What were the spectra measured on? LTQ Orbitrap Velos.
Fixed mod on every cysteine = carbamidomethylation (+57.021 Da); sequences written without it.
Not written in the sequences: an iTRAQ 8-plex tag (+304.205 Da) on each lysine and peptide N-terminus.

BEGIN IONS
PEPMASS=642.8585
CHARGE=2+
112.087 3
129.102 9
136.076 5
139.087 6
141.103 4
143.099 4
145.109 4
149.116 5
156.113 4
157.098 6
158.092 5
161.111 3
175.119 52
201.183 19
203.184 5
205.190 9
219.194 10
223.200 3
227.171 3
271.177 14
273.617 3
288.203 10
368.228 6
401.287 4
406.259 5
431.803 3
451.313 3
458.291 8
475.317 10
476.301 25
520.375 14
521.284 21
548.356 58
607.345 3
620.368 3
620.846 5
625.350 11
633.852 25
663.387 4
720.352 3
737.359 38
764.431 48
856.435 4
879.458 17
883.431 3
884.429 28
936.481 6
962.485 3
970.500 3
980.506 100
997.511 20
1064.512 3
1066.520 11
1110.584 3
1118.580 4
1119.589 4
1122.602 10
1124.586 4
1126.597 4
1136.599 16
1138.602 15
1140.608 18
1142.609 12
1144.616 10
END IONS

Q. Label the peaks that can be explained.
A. 175.119 = y1; 288.203 = y2; 401.287 = y3; 548.356 = y4; 663.387 = y5; 764.431 = y6; 879.458 = y7; 406.259 = b1; 521.284 = b2; 737.359 = b4; 884.429 = b5; 997.511 = b6; 1110.584 = b7; 158.092 = y1-NH3; 271.177 = y2-NH3; 856.435 = a5; 633.852 = precursor-H2O++; 227.171 = internal-II; 112.087 = immonium R-NH3

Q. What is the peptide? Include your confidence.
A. {"TDTDFIIR": "99%"}